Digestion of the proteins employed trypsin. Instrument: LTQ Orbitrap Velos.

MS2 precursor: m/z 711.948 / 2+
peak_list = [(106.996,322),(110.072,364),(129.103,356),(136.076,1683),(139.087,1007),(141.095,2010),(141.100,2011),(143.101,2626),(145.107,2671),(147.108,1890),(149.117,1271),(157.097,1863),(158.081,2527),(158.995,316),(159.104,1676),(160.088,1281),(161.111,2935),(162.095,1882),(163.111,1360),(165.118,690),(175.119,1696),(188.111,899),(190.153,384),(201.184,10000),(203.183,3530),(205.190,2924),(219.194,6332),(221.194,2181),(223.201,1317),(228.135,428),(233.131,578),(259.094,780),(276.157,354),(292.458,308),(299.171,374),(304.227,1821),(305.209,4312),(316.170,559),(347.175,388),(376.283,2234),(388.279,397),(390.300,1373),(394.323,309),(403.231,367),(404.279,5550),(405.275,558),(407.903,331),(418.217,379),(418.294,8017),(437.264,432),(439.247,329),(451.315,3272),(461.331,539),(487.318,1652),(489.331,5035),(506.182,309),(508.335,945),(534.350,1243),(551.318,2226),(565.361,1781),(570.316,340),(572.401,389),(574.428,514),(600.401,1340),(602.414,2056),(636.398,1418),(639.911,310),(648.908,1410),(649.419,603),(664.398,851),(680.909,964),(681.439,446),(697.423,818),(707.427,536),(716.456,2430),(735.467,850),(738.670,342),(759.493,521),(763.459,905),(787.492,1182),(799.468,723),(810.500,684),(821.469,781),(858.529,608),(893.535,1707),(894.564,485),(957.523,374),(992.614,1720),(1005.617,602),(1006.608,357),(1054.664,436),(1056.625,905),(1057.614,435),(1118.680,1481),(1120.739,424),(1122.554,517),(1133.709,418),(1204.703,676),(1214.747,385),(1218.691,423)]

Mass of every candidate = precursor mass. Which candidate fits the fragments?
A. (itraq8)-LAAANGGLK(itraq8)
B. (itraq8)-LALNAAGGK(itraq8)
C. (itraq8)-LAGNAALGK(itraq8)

Pick B, (itraq8)-LALNAAGGK(itraq8).

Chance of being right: 99%
Fragment annotation: 299.171 (int ALN); 305.209 (intact tag); 390.300 (a(1)); 418.294 (b(1)); 451.315 (y(1)); 461.331 (a(2)); 489.331 (b(2)); 508.335 (y(2)); 565.361 (y(3)); 602.414 (b(3)); 636.398 (y(4)); 707.427 (y(5)); 716.456 (b(4)); 759.493 (a(5)); 787.492 (b(5)); 821.469 (y(6)); 858.529 (b(6))